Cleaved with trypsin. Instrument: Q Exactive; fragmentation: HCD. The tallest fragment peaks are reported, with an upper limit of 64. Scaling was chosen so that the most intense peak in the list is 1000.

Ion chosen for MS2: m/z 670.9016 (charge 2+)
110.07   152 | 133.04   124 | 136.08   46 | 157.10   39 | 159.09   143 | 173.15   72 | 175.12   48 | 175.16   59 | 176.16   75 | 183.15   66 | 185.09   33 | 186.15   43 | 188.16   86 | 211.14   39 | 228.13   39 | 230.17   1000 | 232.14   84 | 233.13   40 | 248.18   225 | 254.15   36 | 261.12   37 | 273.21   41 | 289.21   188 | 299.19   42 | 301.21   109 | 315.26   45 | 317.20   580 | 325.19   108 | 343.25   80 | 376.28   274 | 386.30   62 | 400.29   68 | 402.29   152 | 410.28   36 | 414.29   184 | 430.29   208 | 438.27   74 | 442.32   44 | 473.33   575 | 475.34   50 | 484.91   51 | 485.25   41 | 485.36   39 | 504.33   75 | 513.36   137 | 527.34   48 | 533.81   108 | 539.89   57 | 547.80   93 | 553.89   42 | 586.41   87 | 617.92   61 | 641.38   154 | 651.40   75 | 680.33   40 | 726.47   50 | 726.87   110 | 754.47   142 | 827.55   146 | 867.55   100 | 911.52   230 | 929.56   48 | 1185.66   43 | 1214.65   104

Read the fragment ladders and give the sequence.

Precursor m/z 670.9016 at 2+ works out to 1339.789 Da neutral mass.

The y ions, taken from the C-terminus, build up from water plus a proton (19.018):
y1 376.28: +357.26 = K(+229.16)
y2 504.33: +128.05 = Q
y3 651.40: +147.07 = F
y5 911.52: +260.12 = possibly L/I + M(+15.99), or P + Y (order not shown)
From the final y ion to the full peptide (MH+): 429.28 = possibly L/I + S, or T + V, after taking off the terminal +229.16 (order not shown)

With a proton (1.007) as the starting point, the b ladder from the N-terminus reads:
b1 317.20: +316.19 = S with the terminal +229.16
b2 430.29: +113.09 = L/I
b3 527.34: +97.05 = P

b 527.34 plus y 651.40 differs from the neutral mass plus two protons by 163.06 = Y

Peptide: (tmt)-SIPYFQK(tmt) | calculated mass: 1339.791 Da. Caveat: nothing in these steps tells L from I.

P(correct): 0.98
Matched peaks: 230.17 tag ion, 317.20 b1+, 376.28 y1+, 911.52 y5+, 430.29 b2+, 289.21 a1+, 402.29 a2+, 504.33 y2+, 651.40 y3+, 527.34 b3+, 136.08 Y immonium